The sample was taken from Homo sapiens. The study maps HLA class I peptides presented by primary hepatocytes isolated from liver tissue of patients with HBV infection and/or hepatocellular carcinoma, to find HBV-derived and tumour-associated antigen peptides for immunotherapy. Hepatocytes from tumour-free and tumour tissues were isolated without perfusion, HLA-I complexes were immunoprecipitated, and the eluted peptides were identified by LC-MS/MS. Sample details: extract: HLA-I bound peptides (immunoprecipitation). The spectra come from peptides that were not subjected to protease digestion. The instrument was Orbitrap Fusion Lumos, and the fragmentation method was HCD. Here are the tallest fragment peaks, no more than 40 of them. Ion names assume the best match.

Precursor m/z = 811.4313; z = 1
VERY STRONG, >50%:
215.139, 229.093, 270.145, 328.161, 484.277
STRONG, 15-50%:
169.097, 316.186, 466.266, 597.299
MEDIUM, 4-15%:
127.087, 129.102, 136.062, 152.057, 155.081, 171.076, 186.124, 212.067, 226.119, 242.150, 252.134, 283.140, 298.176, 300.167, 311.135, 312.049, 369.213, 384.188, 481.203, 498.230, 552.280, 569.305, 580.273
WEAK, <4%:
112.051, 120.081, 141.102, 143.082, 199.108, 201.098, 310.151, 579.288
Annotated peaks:
| m/z | ion |
|---|---|
| 141.10 | int PA-CO |
| 169.10 | int PA |
| 199.11 | int TP |
| 201.10 | a2 |
| 215.14 | y2 |
| 229.09 | b2 |
| 252.13 | int PAT-H2O |
| 270.15 | int PAT |
| 298.18 | y3-H2O |
| 300.17 | a3 |
| 316.19 | y3 |
| 328.16 | b3 |
| 369.21 | y4-H2O |
| 466.27 | y5-H2O |
| 484.28 | y5 |
| 569.31 | a6 |
| 579.29 | b6-H2O |
| 580.27 | b6-NH3 |
| 597.30 | b6 |
Best candidate: NNVPATPV (confidence 98%)
Chemical formula: C35H58N10O12
Calculated monoisotopic mass: 810.4236 Da
Mass error: +0.6 ppm
Explained intensity: 80%
Cleavages seen: 4 of 7
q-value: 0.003
Taxon: Homo sapiens
Measured neutral mass: 810.424 Da
Residues the ladder does not order: P4-A5, P7-V8